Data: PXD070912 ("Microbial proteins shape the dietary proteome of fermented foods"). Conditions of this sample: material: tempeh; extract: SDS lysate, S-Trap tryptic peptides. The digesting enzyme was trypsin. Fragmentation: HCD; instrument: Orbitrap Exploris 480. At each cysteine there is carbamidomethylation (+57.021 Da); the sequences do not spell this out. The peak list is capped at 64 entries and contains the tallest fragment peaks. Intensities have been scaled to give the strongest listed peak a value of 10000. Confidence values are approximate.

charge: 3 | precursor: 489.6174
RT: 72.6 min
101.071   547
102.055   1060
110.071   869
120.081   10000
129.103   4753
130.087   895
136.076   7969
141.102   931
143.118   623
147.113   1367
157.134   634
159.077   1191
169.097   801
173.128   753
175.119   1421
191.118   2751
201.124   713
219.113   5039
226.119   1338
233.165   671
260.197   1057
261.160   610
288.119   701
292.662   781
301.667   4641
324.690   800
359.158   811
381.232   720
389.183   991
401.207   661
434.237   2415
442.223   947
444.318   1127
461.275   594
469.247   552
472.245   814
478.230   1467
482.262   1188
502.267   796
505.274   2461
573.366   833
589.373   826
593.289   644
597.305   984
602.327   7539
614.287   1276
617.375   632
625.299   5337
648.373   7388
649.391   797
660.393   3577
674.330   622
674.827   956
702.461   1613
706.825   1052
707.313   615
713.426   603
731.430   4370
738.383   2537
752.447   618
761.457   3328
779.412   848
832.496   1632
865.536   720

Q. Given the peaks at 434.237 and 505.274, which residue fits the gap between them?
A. The residue matching the gap of 71.037 is alanine (A), residue mass 71.037.

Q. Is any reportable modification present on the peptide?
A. No, nothing to report.

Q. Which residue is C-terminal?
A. R, that is, arginine.

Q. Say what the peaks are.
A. [(175.12, "y1+"), (434.24, "y4+"), (505.27, "y5+"), (602.33, "y6+"), (301.67, "y6++"), (589.37, "b5+"), (702.46, "b6+"), (292.66, "y6-H2O++"), (461.28, "LSFL internal"), (120.08, "immonium F"), (136.08, "immonium Y")]

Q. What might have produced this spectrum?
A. IKLSFLYPATTGR 0.99

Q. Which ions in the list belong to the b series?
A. b5 and b6.

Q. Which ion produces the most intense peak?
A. m/z 120.081 represents immonium F, namely the immonium ion of phenylalanine.

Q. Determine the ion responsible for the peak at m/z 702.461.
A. That peak, m/z 702.461, is b6+: the first 6 residues (IKLSFL), charge 1+.

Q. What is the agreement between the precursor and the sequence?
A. A theoretical m/z of 489.6170 puts the error at +0.7 ppm.